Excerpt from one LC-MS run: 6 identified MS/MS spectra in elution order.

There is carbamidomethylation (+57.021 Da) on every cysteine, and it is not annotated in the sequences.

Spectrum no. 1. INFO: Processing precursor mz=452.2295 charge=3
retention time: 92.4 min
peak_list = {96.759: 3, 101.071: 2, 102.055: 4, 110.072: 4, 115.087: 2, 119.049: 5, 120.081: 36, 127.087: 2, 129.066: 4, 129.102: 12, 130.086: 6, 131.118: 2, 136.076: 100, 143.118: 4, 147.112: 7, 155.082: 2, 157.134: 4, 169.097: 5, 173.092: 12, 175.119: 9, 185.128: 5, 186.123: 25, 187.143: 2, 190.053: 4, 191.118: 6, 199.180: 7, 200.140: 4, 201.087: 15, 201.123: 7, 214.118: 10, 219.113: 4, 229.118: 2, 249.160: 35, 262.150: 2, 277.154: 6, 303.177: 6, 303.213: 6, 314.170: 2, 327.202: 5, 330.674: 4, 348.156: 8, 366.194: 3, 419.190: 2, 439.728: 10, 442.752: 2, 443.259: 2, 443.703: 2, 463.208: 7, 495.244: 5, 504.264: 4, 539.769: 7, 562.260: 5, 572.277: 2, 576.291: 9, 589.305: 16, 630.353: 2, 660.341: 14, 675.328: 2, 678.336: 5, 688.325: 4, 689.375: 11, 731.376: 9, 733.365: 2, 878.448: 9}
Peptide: YLAEFAAGNDRK [secure, 99%]
Chemical formula: C60H91N17O19 | Cleavages seen: 7 of 11 | Protein: 14-3-3 protein epsilon (TRIADDRAFT_63383, B3S6H3)
Identified fragments: y1 147.112, y2 303.213, y5 589.305, y6 660.341, y6²⁺ 330.674, y7 731.376, y7²⁺ 366.194, y8 878.448, y8²⁺ 439.728, y10²⁺ 539.769, b2 277.154, y1-H2O 129.102, y1-NH3 130.086, y5-NH3 572.277, y9-H2O²⁺ 495.244, a2 249.160, int(AG-CO) 101.071, int(AG) 129.066, int(LA-CO) 157.134, int(AE-CO) 173.092, int(LA) 185.128, int(FA-CO) 191.118, int(AE) 201.087, int(FA) 219.113, int(LAE) 314.170, int(AEF) 348.156, int(AEFA) 419.190, Imm-E 102.055, Imm-F 120.081, Imm-Y 136.076

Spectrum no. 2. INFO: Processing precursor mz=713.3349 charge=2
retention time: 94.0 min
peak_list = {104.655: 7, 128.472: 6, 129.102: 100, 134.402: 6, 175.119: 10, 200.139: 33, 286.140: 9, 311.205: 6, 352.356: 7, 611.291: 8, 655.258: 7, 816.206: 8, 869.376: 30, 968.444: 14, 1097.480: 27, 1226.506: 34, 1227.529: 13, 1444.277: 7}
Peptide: AKEEVEEWYSR [secure, 99%]
Chemical formula: C63H92N16O22 | Cleavages seen: 6 of 10 | Protein: Clathrin light chain (TRIADDRAFT_63622, B3RNA5)
Identified fragments: y1 175.119, y4 611.291, y6 869.376, y7 968.444, y8 1097.480, b2 200.139

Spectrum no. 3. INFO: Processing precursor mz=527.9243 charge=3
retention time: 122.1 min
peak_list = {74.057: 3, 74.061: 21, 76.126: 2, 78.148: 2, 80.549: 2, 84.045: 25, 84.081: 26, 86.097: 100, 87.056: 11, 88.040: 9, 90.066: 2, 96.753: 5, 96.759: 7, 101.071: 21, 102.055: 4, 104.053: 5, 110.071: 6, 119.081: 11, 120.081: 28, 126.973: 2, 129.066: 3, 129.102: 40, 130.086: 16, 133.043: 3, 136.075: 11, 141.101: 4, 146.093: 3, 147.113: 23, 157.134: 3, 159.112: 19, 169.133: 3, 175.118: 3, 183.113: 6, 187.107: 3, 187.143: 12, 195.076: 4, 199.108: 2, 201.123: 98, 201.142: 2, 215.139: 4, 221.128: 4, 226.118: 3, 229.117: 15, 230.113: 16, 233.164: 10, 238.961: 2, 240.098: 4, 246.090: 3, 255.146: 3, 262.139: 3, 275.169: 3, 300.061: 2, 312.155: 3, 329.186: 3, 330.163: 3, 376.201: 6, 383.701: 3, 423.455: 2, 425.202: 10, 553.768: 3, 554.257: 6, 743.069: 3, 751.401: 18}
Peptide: DLTQQMNPTKYDK [secure, 99%]
Chemical formula: C67H108N18O24S | Cleavages seen: 6 of 12 | Protein: Myosin motor domain-containing protein (TRIADDRAFT_20764, B3RQ46)
Identified fragments: y1 147.113, y1²⁺ 74.061, y2 262.139, y3 425.202, y6 751.401, y6²⁺ 376.201, b2 229.117, b3 330.163, y1-H2O 129.102, y1-NH3 130.086, y9-H2O²⁺ 553.768, y9-NH3²⁺ 554.257, b3-H2O 312.155, a1 88.040, a2 201.123, int(LT-CO) 187.143, int(PT) 199.108, int(LT) 215.139, int(TQ) 230.113, int(MN) 246.090, Imm-Q-NH3 84.045, Imm-K-NH3 84.081, Imm-L/I 86.097, Imm-N 87.056, Imm-Q 101.071, Imm-M 104.053, Imm-Y 136.075

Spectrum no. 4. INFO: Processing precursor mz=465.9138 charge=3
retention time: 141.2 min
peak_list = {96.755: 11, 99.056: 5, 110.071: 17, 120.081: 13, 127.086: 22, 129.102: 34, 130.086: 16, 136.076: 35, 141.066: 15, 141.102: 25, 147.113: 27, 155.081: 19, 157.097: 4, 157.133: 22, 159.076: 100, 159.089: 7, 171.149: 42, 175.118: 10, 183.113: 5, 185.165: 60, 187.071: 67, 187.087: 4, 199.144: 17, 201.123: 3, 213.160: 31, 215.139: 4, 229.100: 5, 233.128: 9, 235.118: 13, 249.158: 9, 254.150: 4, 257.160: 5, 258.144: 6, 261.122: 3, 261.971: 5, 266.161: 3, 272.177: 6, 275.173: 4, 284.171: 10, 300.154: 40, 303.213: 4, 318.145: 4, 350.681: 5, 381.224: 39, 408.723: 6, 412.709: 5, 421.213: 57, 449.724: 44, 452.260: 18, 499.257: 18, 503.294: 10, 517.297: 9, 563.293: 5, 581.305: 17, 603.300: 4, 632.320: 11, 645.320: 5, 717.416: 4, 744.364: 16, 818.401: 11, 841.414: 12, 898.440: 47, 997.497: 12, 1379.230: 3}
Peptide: DALVVGPYEAPHK [secure, 99%]
Chemical formula: C64H98N16O19 | Cleavages seen: 11 of 12 | Protein: Dimethylglycine dehydrogenase (TRIADDRAFT_54121, B3RR61)
Identified fragments: y1 147.113, y2 284.171, y3 381.224, y4 452.260, y5 581.305, y6 744.364, y7 841.414, y7²⁺ 421.213, y8 898.440, y8²⁺ 449.724, y9²⁺ 499.257, b2 187.071, b3 300.154, y1-H2O 129.102, y1-NH3 130.086, y2-H2O 266.161, y5-H2O 563.293, a2 159.076, int(GP-CO) 127.086, int(GP) 155.081, int(VG) 157.097, int(VV-CO) 171.149, int(LV-CO) 185.165, int(VV) 199.144, int(LV) 213.160, int(PY-CO) 233.128, int(PH) 235.118, int(VGP) 254.150, int(PY) 261.122, int(GPY) 318.145, Imm-H 110.071, Imm-Y 136.076

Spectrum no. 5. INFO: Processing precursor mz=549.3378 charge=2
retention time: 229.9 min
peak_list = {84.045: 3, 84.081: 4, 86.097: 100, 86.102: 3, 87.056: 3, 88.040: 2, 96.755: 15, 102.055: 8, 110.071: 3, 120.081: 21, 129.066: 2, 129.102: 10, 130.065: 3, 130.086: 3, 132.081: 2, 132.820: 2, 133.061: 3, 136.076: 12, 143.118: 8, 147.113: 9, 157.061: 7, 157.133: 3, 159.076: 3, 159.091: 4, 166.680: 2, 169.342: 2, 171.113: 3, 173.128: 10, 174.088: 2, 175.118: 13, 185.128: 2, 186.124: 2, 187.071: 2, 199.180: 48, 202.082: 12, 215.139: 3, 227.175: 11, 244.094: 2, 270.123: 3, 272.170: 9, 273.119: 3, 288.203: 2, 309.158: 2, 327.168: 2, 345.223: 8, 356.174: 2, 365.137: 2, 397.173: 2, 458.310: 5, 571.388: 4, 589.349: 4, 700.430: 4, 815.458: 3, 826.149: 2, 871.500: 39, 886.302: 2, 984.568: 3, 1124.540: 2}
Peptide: LLGNELIGIR [secure, 99%]
Chemical formula: C49H88N14O14 | Cleavages seen: 8 of 9 | Protein: FERM domain-containing protein (TRIADDRAFT_25177, B3RY21)
Identified fragments: y1 175.118, y2 288.203, y3 345.223, y4 458.310, y5 571.388, y6 700.430, y8 871.500, y9 984.568, b2 227.175, a2 199.180, int(LG-CO) 143.118, int(LG) 171.113, int(NE) 244.094, Imm-E-H2O 84.045, Imm-L/I 86.097, Imm-N 87.056, Imm-E 102.055

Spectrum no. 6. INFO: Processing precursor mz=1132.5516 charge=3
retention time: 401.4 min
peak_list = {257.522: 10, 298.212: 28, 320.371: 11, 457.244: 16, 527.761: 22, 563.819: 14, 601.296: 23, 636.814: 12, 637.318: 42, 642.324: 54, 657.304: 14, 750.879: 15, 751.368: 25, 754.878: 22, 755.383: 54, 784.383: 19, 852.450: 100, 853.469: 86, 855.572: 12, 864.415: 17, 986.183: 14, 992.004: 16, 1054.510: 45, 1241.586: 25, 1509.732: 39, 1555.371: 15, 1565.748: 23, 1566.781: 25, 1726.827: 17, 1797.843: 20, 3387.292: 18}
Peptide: QRVEESPLDFAIDVACGPGLCTQPLGQYFK [probable, 90%]
Chemical formula: C150H231N39O47S2 | Cleavages seen: 10 of 29 | Protein: Methyltransferase type 11 domain-containing protein (TRIADDRAFT_61353, B3SAR5)
Identified fragments: y3 457.244, y7 852.450, y10 1241.586, y13²⁺ 754.878, y14 1565.748, b5 642.324, b9 1054.510, b9²⁺ 527.761, b10²⁺ 601.296, b11²⁺ 636.814, b13²⁺ 750.879, int(PGLCTQ) 657.304

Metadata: Sample from Trichoplax sp. H2. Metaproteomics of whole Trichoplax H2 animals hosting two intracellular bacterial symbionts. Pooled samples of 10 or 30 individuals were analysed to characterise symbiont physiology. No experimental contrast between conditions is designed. FASP digestion of pooled Trichoplax (10 or 30 animals), 0.8-3 ug peptide, nanoLC 75 cm C18 column with 460 min gradient, Q Exactive Plus. Recorded for this sample: material: whole animals. Protein cleavage by trypsin. Which fragmentation method? HCD.